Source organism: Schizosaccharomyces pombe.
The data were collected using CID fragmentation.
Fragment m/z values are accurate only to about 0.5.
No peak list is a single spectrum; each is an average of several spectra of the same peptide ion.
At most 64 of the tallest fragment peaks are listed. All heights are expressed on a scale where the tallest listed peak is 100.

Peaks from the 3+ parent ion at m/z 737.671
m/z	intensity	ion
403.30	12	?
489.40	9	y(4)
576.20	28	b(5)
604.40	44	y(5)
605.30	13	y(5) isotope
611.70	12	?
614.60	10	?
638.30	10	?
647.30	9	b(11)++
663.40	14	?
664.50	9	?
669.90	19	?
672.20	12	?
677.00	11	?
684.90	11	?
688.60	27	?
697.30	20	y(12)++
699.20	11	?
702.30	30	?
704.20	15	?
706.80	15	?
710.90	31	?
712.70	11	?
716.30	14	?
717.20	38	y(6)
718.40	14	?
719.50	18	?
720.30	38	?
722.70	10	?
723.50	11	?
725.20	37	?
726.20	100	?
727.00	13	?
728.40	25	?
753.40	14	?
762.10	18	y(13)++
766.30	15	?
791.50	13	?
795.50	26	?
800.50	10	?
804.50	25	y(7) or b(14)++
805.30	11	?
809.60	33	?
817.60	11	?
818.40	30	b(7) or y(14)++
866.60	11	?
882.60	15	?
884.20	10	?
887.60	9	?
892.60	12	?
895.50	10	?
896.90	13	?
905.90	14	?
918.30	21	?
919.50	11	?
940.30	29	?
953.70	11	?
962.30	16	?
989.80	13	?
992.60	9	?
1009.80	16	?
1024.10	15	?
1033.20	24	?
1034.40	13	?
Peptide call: DAQNFLEM(+15.99)QEANSLDNSIR
Estimated confidence: firm, 99%
Alternatives: none found
Formula: C90H143N27O36S
Matched intensity: 20%
Bond coverage: 7 of 18
Species: Schizosaccharomyces pombe